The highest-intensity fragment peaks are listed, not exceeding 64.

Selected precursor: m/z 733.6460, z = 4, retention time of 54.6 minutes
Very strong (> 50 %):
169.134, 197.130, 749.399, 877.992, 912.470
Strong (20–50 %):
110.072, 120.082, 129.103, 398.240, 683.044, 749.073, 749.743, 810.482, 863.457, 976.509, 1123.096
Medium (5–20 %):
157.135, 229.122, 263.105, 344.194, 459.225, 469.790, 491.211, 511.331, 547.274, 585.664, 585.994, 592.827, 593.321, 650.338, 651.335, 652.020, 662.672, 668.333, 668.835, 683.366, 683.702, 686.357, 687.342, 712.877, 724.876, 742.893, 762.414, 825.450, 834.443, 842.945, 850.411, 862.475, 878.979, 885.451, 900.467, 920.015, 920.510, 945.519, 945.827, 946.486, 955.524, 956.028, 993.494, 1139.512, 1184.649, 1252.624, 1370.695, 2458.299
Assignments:
398.240	y4
511.331	y5
810.482	y8
469.790	y9^2
1184.649	y11
592.827	y11^2
650.338	y12^2
1370.695	y13
863.457	y16^2
920.015	y17^2
955.524	y18^2
683.044	y19^3
1123.096	y21^2
749.073	y21^3
912.470	y25^3
197.130	b2
344.194	b3
459.225	b4
687.342	b6
885.451	b8
547.274	b10^2
668.333	b12^2
724.876	b13^2
129.103	y1-18
169.134	a2
263.105	int FD
110.072	H immonium
120.082	F immonium
668.835	b12^2 M+1
920.510	y17^2 M+1
956.028	y18^2 M+1
Potential peptides: {"PVFDLDPTHALELIADMDKGLEIPGPK": 0.90}
Share of listed intensity explained: 60%
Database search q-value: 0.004
Protein: Methylenetetrahydrofolate reductase (DEACI_0514, A0A8S0X389)
Order not shown by the fragments: P1-V2, L5-D6, P7-T8, M17-D18, G20-E22, P24-K27

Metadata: Derived from Acididesulfobacillus acetoxydans. Sample details: strain: DSM 29876; material: cells; medium: anoxic basal medium with glycerol and yeast extract; time: mid-exponential phase; treatment: nitrate as electron acceptor (20 mM nitrate). Protease for the digest: trypsin. Note that the data were acquired on Orbitrap Exploris 480 with HCD fragmentation.